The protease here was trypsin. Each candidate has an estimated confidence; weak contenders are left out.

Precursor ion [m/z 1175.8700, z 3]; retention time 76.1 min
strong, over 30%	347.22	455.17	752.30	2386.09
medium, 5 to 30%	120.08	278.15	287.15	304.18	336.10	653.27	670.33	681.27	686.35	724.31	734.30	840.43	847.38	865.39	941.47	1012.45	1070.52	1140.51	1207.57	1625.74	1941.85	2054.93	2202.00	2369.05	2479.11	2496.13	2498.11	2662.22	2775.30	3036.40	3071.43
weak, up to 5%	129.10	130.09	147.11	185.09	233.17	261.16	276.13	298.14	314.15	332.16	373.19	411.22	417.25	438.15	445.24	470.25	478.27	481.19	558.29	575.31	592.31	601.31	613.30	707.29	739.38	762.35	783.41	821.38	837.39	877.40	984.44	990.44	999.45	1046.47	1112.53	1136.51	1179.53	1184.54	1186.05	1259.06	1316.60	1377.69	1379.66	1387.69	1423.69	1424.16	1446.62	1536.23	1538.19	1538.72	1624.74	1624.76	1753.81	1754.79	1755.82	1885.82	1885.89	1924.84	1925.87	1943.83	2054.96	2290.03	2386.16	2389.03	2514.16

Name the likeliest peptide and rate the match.
#1 FRC[Trioxidation]PEALFQPSFLGMESC[Carbamidomethyl]GIHETTFNSIMK (confidence 90%)

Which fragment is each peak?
[(2386.09, "y21"), (455.17, "b3"), (752.30, "b6"), (1941.85, "y17"), (2496.13, "y22-H2O"), (1207.57, "y10"), (865.39, "b7"), (304.18, "b2"), (3071.43, "y27"), (681.27, "b5"), (1012.45, "b8"), (287.15, "b2-NH3"), (1070.52, "y9"), (653.27, "a5"), (941.47, "y8"), (2369.05, "y21-NH3"), (2054.93, "y18"), (1140.51, "b9"), (120.08, "F immonium"), (278.15, "y2"), (724.31, "a6"), (2202.00, "y19"), (1625.74, "y14 M+1"), (847.38, "b7-H2O"), (686.35, "PEALFQ internal"), (840.43, "y7"), (734.30, "b6-H2O"), (332.16, "PSF internal"), (1624.74, "y14"), (147.11, "y1"), (2514.16, "y22"), (592.31, "y5"), (739.38, "y6"), (1754.79, "b15-H2O"), (478.27, "y4"), (276.13, "FQ internal"), (837.39, "a7"), (298.14, "PEA internal"), (1377.69, "y12"), (261.16, "LF internal"), (314.15, "PSF-H2O internal"), (558.29, "PEALF internal"), (877.40, "y15++"), (129.10, "y1-H2O"), (1184.54, "y21-H2O++"), (233.17, "LF-CO internal"), (130.09, "y1-NH3"), (445.24, "PSFL internal"), (411.22, "PEAL internal"), (185.09, "PS internal"), (438.15, "b3-NH3"), (1136.51, "y20-NH3++")]

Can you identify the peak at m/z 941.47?
Peak at m/z 941.47, assigned y8: the last 8 residues (TTFNSIMK), charge 1+.

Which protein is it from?
Actin, cytoplasmic 2 (ACTG1, P63261), residues 255 to 284; it is shared, with other genes numbering 1.

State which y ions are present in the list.
y1, y2, y4, y5, y6, y7, y8, y9, y10, y12, y14, y15, y17, y18, y19, y21, y22 and y27.